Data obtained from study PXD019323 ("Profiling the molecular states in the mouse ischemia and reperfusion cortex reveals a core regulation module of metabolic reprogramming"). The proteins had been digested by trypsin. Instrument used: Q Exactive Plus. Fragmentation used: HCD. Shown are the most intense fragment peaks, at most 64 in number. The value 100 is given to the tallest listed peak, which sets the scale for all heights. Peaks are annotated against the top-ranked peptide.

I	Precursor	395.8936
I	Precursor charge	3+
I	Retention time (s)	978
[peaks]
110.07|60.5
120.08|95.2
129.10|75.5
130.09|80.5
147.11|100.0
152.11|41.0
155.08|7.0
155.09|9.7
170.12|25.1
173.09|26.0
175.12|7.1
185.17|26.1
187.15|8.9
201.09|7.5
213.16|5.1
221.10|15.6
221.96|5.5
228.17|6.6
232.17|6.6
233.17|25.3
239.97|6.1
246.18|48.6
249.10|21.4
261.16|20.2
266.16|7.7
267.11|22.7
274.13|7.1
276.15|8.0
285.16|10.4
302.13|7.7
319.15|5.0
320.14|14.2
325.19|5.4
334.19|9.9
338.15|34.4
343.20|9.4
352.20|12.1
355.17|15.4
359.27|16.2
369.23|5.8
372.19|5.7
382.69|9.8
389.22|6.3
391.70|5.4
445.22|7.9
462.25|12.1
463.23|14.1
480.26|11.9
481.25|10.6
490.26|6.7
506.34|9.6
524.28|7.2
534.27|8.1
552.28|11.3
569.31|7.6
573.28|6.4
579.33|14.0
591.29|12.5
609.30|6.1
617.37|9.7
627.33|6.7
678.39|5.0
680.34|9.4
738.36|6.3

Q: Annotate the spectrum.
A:
mz,ion
110.07,Imm-H
120.08,Imm-F
129.10,y1-H2O+
130.09,y1-NH3+
147.11,y1+
173.09,a2+
185.17,internal-LV-CO
201.09,b2+
213.16,internal-LV
228.17,y2-H2O+
233.17,internal-FL-CO
246.18,y2+
249.10,internal-EH-H2O
261.16,internal-FL
267.11,internal-EH
320.14,b3-H2O+
338.15,b3+
343.20,internal-K[hydroxyisobutyryl]Q
352.20,internal-HK[hydroxyisobutyryl]
359.27,y3+
389.22,internal-QFL
463.23,internal-EHK[hydroxyisobutyryl]-H2O
480.26,internal-HK[hydroxyisobutyryl]Q
481.25,internal-EHK[hydroxyisobutyryl]
490.26,internal-K[hydroxyisobutyryl]QF
506.34,y4+
524.28,a4+
534.27,b4-H2O+
552.28,b4+
609.30,internal-EHK[hydroxyisobutyryl]Q
617.37,y5-NH3+
627.33,internal-HK[hydroxyisobutyryl]QF
680.34,b5+

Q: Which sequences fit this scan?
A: AEHK[hydroxyisobutyryl]QFLVK (0.90)

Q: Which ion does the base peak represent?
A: The peak at m/z 147.11 is the ion y1+, which here means the last residue (K), charge 1+.